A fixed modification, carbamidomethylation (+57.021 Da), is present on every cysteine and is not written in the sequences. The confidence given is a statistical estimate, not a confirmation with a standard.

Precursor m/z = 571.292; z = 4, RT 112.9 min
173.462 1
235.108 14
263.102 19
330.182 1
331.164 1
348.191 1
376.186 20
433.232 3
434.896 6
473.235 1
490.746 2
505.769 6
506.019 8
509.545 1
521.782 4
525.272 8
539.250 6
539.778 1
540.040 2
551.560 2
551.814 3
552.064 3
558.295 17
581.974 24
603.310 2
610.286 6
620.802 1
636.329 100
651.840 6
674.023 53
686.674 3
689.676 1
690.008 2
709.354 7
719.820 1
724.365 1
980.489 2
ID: DFIYAVRDPYGNRPLCIGR
Confidence: 99%
Modifications: only the fixed ones
Bonds covered: 9 of 18
Peak assignments: {"521.782": "y9++", "348.191": "y9+++", "603.310": "y10++", "651.840": "y11++", "434.896": "y11+++", "473.235": "y12+++", "525.272": "y13+++", "558.295": "y14+++", "581.974": "y15+++", "636.329": "y16+++", "674.023": "y17+++", "505.769": "y17++++", "263.102": "b2", "376.186": "b3", "539.250": "b4", "610.286": "b5", "709.354": "b6", "433.232": "b7++", "980.489": "b8", "490.746": "b8++", "620.802": "b10++", "235.108": "a2", "506.019": "y17++++ iso1"}

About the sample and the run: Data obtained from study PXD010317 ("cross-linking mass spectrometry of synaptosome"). Organism(s): Mus musculus. Experimental condition: run type: fraction series; strain: C57BL/6; material: hippocampus; extract: synaptosome fraction; treatment: DSSO cross-linking; fraction: SCX fraction 18. Digestion of the proteins employed trypsin. Instrument: LTQ Orbitrap Elite (fragmentation by CID).